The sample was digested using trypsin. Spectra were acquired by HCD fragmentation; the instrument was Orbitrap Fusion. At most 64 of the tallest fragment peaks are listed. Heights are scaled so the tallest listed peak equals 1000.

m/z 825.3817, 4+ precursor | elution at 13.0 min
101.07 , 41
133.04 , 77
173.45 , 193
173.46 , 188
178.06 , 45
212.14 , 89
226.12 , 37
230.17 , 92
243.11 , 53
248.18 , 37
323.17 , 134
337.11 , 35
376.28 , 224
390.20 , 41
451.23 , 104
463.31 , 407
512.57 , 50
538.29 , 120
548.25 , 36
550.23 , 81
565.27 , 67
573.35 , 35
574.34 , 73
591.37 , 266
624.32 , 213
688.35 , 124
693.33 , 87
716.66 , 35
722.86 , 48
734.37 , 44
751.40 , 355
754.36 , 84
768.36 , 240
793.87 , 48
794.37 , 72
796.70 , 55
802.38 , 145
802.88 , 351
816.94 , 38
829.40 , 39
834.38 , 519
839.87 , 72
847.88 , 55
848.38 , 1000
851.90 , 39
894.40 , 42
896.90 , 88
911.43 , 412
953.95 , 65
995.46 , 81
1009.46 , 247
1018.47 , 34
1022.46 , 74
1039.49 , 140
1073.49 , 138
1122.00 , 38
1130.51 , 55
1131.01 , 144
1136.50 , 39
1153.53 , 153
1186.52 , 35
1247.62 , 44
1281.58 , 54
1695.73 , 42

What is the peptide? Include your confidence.
(+229.16)-C(+57.02)C(+57.02)PAK(+229.16)GN(+0.98)QC(+57.02)C(+57.02)PPQQNQC(+57.02)C(+57.02)QSK(+229.16)
Match confidence: high, 95%

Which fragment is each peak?
immonium Q 101.07, immonium C(cam) 133.04, internal PQ 226.12, whole tag 230.17, internal QN 243.11, internal PPQ 323.17, y1 376.28, b1 390.20, internal PPQQ 451.23, y2 463.31, b5^2 538.29, b2 550.23, internal PPQQN 565.27, y3-18 573.35, y3-17 574.34, y3 591.37, b7^2 624.32, b8^2 688.35, internal PPQQNQ 693.33, y4-17 734.37, y4 751.40, b9^2 768.36, y11-17^2 793.87, y11-17^2+i 794.37, y11^2 802.38, b10^2 848.38, y5-17 894.40, b11^2 896.90, y5 911.43, b13^2 1009.46, y6-17 1022.46, y6 1039.49, b14^2 1073.49, b15-17^2 1122.00, b15^2 1130.51, b15^2+i 1131.01, y7-17 1136.50, y7 1153.53, b7 1247.62, y8 1281.58

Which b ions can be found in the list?
b1, b2, b5, b7, b8, b9, b10, b11, b13, b14 and b15.

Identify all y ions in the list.
y1, y2, y3, y4, y5, y6, y7, y8 and y11.

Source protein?
Sperm mitochondrial-associated cysteine-rich protein (SMCP, P49901), residues 10 to 30.